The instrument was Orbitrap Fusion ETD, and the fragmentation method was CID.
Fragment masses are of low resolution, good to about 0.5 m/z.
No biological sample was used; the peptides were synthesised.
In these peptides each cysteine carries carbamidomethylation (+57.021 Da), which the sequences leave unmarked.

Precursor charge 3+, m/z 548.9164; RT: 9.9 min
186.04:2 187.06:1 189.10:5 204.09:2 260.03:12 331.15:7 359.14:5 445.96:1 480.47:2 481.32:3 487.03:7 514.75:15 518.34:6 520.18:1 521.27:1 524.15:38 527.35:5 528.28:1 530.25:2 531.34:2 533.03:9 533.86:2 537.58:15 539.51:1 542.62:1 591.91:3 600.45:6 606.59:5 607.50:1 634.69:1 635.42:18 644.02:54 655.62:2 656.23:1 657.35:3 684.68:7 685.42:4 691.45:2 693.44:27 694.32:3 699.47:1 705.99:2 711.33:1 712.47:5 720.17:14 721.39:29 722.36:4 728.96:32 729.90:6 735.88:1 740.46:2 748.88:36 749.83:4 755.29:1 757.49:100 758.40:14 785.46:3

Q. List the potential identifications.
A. MGAVSCRQGQHTQQG
Chance of being right: 99%

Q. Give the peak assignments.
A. 600.45 [y10++], 644.02 [y11++], 693.44 [y12++], 728.96 [y13++], 757.49 [y14++], 189.10 [b2], 260.03 [b3], 359.14 [b4], 657.35 [b12++], 721.39 [b13++], 785.46 [b14++], 524.15 [b14+++], 331.15 [a4], 720.17 [y13-H2O++ or y13-NH3++]